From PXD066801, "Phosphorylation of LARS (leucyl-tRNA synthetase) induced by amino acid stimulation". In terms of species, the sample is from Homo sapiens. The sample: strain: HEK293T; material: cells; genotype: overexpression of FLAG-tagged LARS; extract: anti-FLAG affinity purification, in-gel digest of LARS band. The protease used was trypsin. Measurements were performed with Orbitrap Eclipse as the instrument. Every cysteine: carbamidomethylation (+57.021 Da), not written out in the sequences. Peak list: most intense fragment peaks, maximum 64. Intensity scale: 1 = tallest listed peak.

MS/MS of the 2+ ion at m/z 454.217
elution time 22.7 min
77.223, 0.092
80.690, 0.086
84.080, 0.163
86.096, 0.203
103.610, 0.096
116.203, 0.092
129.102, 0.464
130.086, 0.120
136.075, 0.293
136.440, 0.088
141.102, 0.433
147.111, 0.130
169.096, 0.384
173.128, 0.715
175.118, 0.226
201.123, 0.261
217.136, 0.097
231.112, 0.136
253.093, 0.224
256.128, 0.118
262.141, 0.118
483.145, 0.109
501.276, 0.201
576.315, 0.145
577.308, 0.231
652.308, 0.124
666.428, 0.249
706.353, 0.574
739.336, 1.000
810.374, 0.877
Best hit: PASTFNDR
Conf.: 95%
Could also be: n/a
Mods: none | Elemental formula: C38H58N12O14 | Theoretical neutral mass: 906.4195 Da | Protein match: Leucine--tRNA ligase, cytoplasmic (LARS1, Q9P2J5) | Residues: 788-795 | Termini: one end was not made by the enzyme
Fragment annotation:
77.223, 0.092 = unassigned
80.690, 0.086 = unassigned
84.080, 0.163 = unassigned
86.096, 0.203 = unassigned
103.610, 0.096 = unassigned
116.203, 0.092 = unassigned
129.102, 0.464 = unassigned
130.086, 0.120 = unassigned
136.075, 0.293 = unassigned
136.440, 0.088 = unassigned
141.102, 0.433 = a2
147.111, 0.130 = unassigned
169.096, 0.384 = b2
173.128, 0.715 = unassigned
175.118, 0.226 = y1
201.123, 0.261 = unassigned
217.136, 0.097 = unassigned
231.112, 0.136 = unassigned
253.093, 0.224 = unassigned
256.128, 0.118 = b3
262.141, 0.118 = unassigned
483.145, 0.109 = unassigned
501.276, 0.201 = unassigned
576.315, 0.145 = unassigned
577.308, 0.231 = unassigned
652.308, 0.124 = y5
666.428, 0.249 = unassigned
706.353, 0.574 = unassigned
739.336, 1.000 = y6
810.374, 0.877 = y7